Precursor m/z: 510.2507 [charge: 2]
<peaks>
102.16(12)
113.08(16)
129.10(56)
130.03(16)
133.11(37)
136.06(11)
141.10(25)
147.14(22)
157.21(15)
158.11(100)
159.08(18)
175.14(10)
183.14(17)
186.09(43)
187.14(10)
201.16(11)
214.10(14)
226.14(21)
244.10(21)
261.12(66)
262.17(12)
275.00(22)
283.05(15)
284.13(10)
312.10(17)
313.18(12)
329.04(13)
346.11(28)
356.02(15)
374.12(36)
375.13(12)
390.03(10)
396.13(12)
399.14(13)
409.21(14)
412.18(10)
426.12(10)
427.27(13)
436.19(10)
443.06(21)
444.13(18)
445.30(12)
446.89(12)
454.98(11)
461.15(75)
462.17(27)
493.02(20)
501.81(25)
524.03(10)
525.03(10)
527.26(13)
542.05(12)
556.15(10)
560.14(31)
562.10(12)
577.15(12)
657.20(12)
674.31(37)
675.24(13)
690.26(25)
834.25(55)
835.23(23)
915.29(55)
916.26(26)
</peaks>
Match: NAC[+57.0215]NVSINK
Confidence in the match: 0.99
Modified residues: carbamidomethylation on C3
Calculated monoisotopic mass: 1018.4866 Da
Precursor mass error: +0.3 ppm
Explained intensity: 48%
Backbone bonds with an ion: 7 of 8
Fragment ions:
158.11: a2
461.15: y4
261.12: y2
129.10: y1-H2O
834.25: y7
186.09: b2
674.31: y6
374.12: y3
560.14: y5
346.11: b3
462.17: y4 13C
835.23: y7 13C
147.14: y1
244.10: y2-NH3
675.24: y6 13C
329.04: b3-NH3
542.05: b5-NH3
375.13: y3 13C

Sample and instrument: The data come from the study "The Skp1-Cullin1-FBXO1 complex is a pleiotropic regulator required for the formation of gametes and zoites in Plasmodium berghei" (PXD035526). The biological material was derived from Plasmodium berghei anka. Recorded for this sample: strain: ANKA; extract: anti-HA co-immunoprecipitation. Fragment tolerance: 0.5 m/z.